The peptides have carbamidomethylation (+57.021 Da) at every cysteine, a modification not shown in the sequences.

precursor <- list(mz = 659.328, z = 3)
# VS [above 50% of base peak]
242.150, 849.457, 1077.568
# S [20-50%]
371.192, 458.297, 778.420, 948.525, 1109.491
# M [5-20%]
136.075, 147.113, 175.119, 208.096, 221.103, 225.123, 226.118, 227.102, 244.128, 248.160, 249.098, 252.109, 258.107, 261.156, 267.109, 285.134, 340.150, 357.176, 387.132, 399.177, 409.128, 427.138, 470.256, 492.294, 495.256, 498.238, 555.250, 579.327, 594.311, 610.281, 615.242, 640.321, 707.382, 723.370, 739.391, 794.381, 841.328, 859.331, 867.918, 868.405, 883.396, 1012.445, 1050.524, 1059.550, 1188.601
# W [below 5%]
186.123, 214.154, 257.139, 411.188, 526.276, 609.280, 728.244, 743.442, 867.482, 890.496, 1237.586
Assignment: LQFHNVKPECLDAYNK
Match probability: 99%
PTMs: only the fixed ones
Elemental formula: C88H134N24O26S
Bonds covered: 13 of 15
Protein match: Protein NipSnap homolog 2 (Nipsnap2, O55126)
Position in protein: 71-86
Measured neutral mass: 1974.962 Da
Order not shown by the fragments: L1-Q2, A13-Y14
Annotation:
242.15  b(2)
1109.49  y(9)
225.12  b(2)-NH3
261.16  y(2)
739.39  b(6)
136.08  imm. Y
495.26  y(4)
147.11  y(1)
640.32  b(5)
883.40  y(7)
610.28  y(5)
615.24  internal PECLD
399.18  internal FHN
244.13  y(2)-NH3
387.13  internal PEC
555.25  y(9)++
723.37  y(6)
867.92  y(14)++
1012.45  y(8)
794.38  y(13)++
1237.59  y(10)
214.15  a(2)
526.28  b(4)
867.48  b(7)

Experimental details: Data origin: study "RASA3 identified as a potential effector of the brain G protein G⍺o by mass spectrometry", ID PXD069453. The sample is from Mus musculus. Sample details: material: whole brain lysate immunoprecipitate; treatment: anti-Gαo IP, GDP; dose: 100 µM nucleotide; extract: gel plug in-gel tryptic digest. Proteolysis was carried out with trypsin. The measurements were made on Q Exactive Plus.